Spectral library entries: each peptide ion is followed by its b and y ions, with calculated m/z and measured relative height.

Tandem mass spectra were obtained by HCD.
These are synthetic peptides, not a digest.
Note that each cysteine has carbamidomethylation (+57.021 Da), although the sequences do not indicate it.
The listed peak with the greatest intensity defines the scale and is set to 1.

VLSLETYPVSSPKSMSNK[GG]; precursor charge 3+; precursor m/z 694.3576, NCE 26
213.160: 0.760 (b2) | 261.156: 0.270 (y1) | 300.192: 0.280 (b3) | 375.199: 0.120 (y2) | 413.276: 0.020 (b4) |
453.229: 0.020 (y7²⁺) | 462.231: 0.100 (y3) | 542.318: 0.050 (b5) | 593.271: 0.020 (y4) | 638.322: 0.750 (y11²⁺) |
643.366: 0.020 (b6) | 680.303: 0.040 (y5) | 719.853: 0.390 (y12²⁺) | 770.377: 0.310 (y13²⁺) | 808.398: 0.030 (y6) |
834.898: 0.530 (y14²⁺) | 891.441: 0.250 (y15²⁺) | 905.451: 0.250 (y7) | 934.957: 1.000 (y16²⁺) | 991.499: 0.110 (y17²⁺) |
992.483: 0.190 (y8) | 1079.515: 0.280 (y9) | 1178.583: 0.060 (y10) | 1275.636: 0.900 (y11) | 1438.699: 0.050 (y12) |
1539.747: 0.030 (y13)

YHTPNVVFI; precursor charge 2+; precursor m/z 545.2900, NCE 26
132.102: 0.190 (y1) | 279.170: 1.000 (y2) | 301.130: 0.050 (b2) | 307.140: 0.020 (b5²⁺) | 356.674: 0.140 (b6²⁺) |
378.239: 0.030 (y3) | 402.177: 0.170 (b3) | 406.208: 0.150 (b7²⁺) | 479.743: 0.050 (b8²⁺) | 613.273: 0.110 (b5) |
712.341: 0.530 (b6) | 811.410: 0.920 (b7) | 958.478: 0.200 (b8)

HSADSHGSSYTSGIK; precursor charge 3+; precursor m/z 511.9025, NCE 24
147.113: 0.190 (y1) | 225.098: 0.250 (b2) | 260.197: 0.020 (y2) | 296.135: 0.010 (b3) | 317.218: 0.030 (y3) |
318.130: 0.530 (b6²⁺) | 346.641: 0.310 (b7²⁺) | 390.157: 0.190 (b8²⁺) | 404.250: 0.030 (y4) | 411.162: 0.550 (b4) |
433.673: 0.060 (b9²⁺) | 498.194: 0.130 (b5) | 505.298: 0.050 (y5) | 515.205: 0.040 (b10²⁺) | 518.757: 0.110 (y10²⁺) |
562.273: 1.000 (y11²⁺) | 565.729: 0.040 (b11²⁺) | 609.245: 0.020 (b12²⁺) | 619.786: 0.020 (y12²⁺) | 635.253: 0.020 (b6) |
637.755: 0.240 (b13²⁺) | 655.305: 0.200 (y13²⁺) | 668.361: 0.060 (y6) | 694.297: 0.060 (b14²⁺) | 698.821: 0.600 (y14²⁺) |
755.393: 0.110 (y7) | 842.425: 0.140 (y8) | 899.447: 0.430 (y9) | 1274.503: 0.020 (b13)

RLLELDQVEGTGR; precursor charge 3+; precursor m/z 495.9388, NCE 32
167.098: 0.010 (y3²⁺) | 175.119: 0.040 (y1) | 232.140: 0.070 (y2) | 270.192: 0.030 (b2) | 313.205: 0.020 (b5²⁺) |
333.188: 0.050 (y3) | 370.719: 0.050 (b6²⁺) | 383.277: 0.140 (b3) | 390.210: 0.590 (y4) | 512.319: 0.520 (b4) |
519.252: 1.000 (y5) | 618.321: 0.340 (y6) | 625.403: 0.290 (b5) | 740.430: 0.520 (b6) | 746.379: 0.060 (y7) |
861.406: 0.030 (y8) | 868.489: 0.570 (b7) | 967.557: 0.050 (b8)

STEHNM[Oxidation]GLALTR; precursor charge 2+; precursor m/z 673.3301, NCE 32
175.119: 0.290 (y1) | 189.087: 0.110 (b2) | 276.167: 0.190 (y2) | 389.251: 0.160 (y3) | 455.188: 0.340 (b4) |
460.288: 0.280 (y4) | 514.769: 1.000 (y9²⁺) | 569.231: 0.240 (b5) | 573.372: 0.060 (y5) | 579.290: 0.240 (y10²⁺) |
629.814: 0.110 (y11²⁺) | 630.393: 0.500 (y6) | 716.267: 0.090 (b6) | 777.429: 0.220 (y7) | 886.372: 0.070 (b8) |
891.472: 0.570 (y8) | 957.409: 0.080 (b9) | 1028.531: 0.110 (y9) | 1157.573: 0.050 (y10)

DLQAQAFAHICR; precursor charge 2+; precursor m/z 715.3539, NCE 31
175.119: 0.130 (y1) | 229.118: 0.440 (b2) | 335.150: 0.320 (y2) | 357.177: 0.640 (b3) | 402.203: 0.020 (y6²⁺) |
428.214: 0.380 (b4) | 437.721: 0.050 (y7²⁺) | 448.234: 0.260 (y3) | 501.751: 0.070 (y8²⁺) | 537.269: 0.190 (y9²⁺) |
556.273: 0.070 (b5) | 585.293: 0.500 (y4) | 601.298: 0.170 (y10²⁺) | 627.310: 0.150 (b6) | 656.330: 0.570 (y5) |
657.840: 0.070 (y11²⁺) | 774.378: 0.040 (b7) | 803.398: 0.760 (y6) | 845.415: 0.030 (b8) | 874.435: 1.000 (y7) |
982.474: 0.070 (b9) | 1002.494: 0.710 (y8) | 1073.531: 0.850 (y9) | 1095.558: 0.030 (b10) | 1201.589: 0.120 (y10) |
1255.589: 0.010 (b11)

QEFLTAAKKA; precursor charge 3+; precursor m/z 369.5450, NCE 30
209.145: 0.090 (y4²⁺) | 218.150: 0.730 (y2) | 244.663: 0.270 (y5²⁺) | 258.108: 0.400 (b2) | 295.187: 0.660 (y6²⁺) |
346.245: 0.420 (y3) | 351.729: 0.350 (y7²⁺) | 405.177: 0.220 (b3) | 417.282: 0.750 (y4) | 425.263: 0.150 (y8²⁺) |
488.319: 1.000 (y5) | 509.290: 0.110 (b9²⁺) | 589.367: 0.980 (y6) | 702.451: 0.260 (y7)

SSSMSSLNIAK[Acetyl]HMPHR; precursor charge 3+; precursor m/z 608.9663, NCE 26
175.071: 0.130 (b2) | 175.119: 0.030 (y1) | 262.103: 0.060 (b3) | 409.231: 0.130 (y3) | 573.303: 0.140 (y9²⁺) |
629.846: 0.110 (y10²⁺) | 673.362: 0.440 (y11²⁺) | 677.330: 0.050 (y5) | 716.878: 1.000 (y12²⁺) | 782.398: 0.430 (y13²⁺) |
825.914: 0.910 (y14²⁺) | 869.430: 0.050 (y15²⁺)

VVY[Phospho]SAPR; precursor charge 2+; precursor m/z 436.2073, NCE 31
175.119: 0.030 (y1) | 199.144: 0.130 (b2) | 272.172: 0.130 (y2) | 343.209: 0.050 (y3) | 386.673: 0.330 (y6²⁺) |
430.241: 0.260 (y4) | 442.174: 0.030 (b3) | 673.271: 1.000 (y5) | 772.339: 0.290 (y6)

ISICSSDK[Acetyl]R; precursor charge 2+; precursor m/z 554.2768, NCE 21
175.119: 0.020 (y1) | 201.123: 0.220 (b2) | 314.207: 0.050 (b3) | 345.224: 0.160 (y2) | 397.677: 0.130 (y6²⁺) |
454.219: 1.000 (y7²⁺) | 460.251: 0.050 (y3) | 474.238: 0.110 (b4) | 497.735: 0.200 (y8²⁺) | 547.283: 0.150 (y4) |
634.315: 0.460 (y5) | 763.329: 0.070 (b7) | 794.346: 0.790 (y6) | 907.430: 0.300 (y7) | 994.462: 0.270 (y8)

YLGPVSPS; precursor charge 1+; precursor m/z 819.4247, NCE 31
203.103: 1.000 (y2) | 277.155: 0.180 (b2) | 290.135: 0.950 (y3) | 334.176: 0.250 (b3) | 431.229: 0.060 (b4) |
486.256: 0.430 (y5) | 530.297: 0.160 (b5) | 543.277: 0.390 (y6) | 617.329: 0.240 (b6)

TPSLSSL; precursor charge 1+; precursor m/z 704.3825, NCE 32
199.108: 0.928 (b2) | 219.134: 0.268 (y2) | 286.140: 1.000 (b3) | 306.166: 0.113 (y3) | 399.224: 0.557 (b4) |
486.256: 0.639 (b5) | 573.288: 0.206 (b6) | 603.335: 0.526 (y6)

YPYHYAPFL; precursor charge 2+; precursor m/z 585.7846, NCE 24
132.102: 0.290 (y1) | 261.123: 0.030 (b2) | 279.170: 0.130 (y2) | 376.223: 0.590 (y3) | 398.177: 0.120 (b6²⁺) |
446.703: 0.560 (b7²⁺) | 447.260: 0.050 (y4) | 504.253: 0.090 (y8²⁺) | 520.237: 0.310 (b8²⁺) | 561.246: 0.070 (b4) |
724.309: 0.090 (b5) | 795.346: 1.000 (b6) | 892.399: 0.100 (b7) | 910.446: 0.050 (y7) | 1007.499: 0.070 (y8) |
1039.467: 0.580 (b8)

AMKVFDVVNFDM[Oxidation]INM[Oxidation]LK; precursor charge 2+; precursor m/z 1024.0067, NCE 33
147.113: 0.080 (y1) | 203.085: 0.070 (b2) | 260.197: 0.060 (y2) | 331.180: 0.220 (b3) | 407.232: 0.100 (y3) |
430.248: 1.000 (b4) | 521.275: 0.240 (y4) | 577.317: 0.250 (b5) | 634.359: 0.080 (y5) | 692.344: 0.280 (b6) |
781.395: 0.110 (y6) | 791.412: 0.270 (b7) | 890.480: 0.120 (b8) | 896.422: 0.090 (y7) | 922.968: 0.030 (y15²⁺) |
1043.490: 0.090 (y8) | 1157.533: 0.190 (y9) | 1256.601: 0.180 (y10) | 1355.670: 0.060 (y11) | 1470.697: 0.060 (y12) |
1617.765: 0.110 (y13)